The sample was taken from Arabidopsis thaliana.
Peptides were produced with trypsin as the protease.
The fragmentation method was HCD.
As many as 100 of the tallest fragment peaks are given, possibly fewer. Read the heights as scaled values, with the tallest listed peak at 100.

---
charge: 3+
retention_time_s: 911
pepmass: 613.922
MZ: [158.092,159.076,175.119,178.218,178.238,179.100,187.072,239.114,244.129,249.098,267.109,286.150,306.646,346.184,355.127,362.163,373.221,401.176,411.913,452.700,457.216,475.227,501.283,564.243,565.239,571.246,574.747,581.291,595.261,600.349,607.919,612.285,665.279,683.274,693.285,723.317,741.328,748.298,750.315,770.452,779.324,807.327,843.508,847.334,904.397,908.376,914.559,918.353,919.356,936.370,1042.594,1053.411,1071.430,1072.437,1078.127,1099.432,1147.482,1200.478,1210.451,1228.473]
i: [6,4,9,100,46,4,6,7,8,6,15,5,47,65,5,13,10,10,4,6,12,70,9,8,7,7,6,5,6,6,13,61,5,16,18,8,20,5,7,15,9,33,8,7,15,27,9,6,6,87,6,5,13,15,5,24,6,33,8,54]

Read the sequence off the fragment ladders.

The 3+ precursor at m/z 613.922 corresponds to a neutral mass of 1838.744 Da.

Start at 19.018 (water plus a proton) and follow the y series from the C-terminus:
y1 175.119: +156.101 = R
y(n) 346.184: +171.065 = a mass that would fit G + N
y(n) 475.227: +129.043 = E
y(n) 612.285: +137.058 = H
y(n) 741.328: +129.043 = E
y(n) 904.397: +163.069 = Y
y(n) 1147.482: +243.085 = a mass that would fit D + Q, or E + N, or G + W
From the final y ion to the whole peptide (MH+): 692.27 = a stretch that the mass alone does not identify

The b ions, taken from the N-terminus, build up from a proton (1.007):
b2 286.150: +285.143 = a mass that would fit E + R, or V + W
b3 401.176: +115.026 = D
b4 564.243: +163.067 = Y
b5 693.285: +129.042 = E
b(n) 807.327: +114.042 = maybe N, or G + G
b(n) 936.370: +129.043 = E
b(n) 1099.432: +163.062 = Y
b(n) 1228.473: +129.041 = E

Partial sequence: {285.143}DYE{114.042}EYEHE{171.065}R.

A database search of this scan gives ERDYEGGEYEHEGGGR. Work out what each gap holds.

285.143: ER, 285.144 by calculation
114.042: GG, 114.043 by calculation
171.065: GGG, 171.064 by calculation
The peptide's calculated mass is 1838.746 Da.

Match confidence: high
Labelled peaks: 158.092 y(1)-NH3, 159.076 int EG-CO, 175.119 y(1), 187.072 int EG, 239.114 int EH-CO, 249.098 int EH-H2O, 267.109 int EH, 286.150 b(2), 306.646 y(6)++, 346.184 y(4), 362.163 y(7)-H2O++, 401.176 b(3), 452.700 y(8)++, 457.216 y(5)-H2O, 475.227 y(5), 564.243 b(4), 565.239 y(11)-H2O++, 595.261 y(6)-NH3, 607.919 precursor-H2O+++, 612.285 y(6), 683.274 b(11)++, 693.285 b(5), 723.317 y(7)-H2O, 741.328 y(7), 807.327 b(7), 904.397 y(8), 908.376 a(8), 918.353 b(8)-H2O, 919.356 b(8)-H2O iso1, 936.370 b(8), 1072.437 y(10)-H2O, 1099.432 b(9), 1147.482 y(11), 1200.478 a(10), 1228.473 b(10)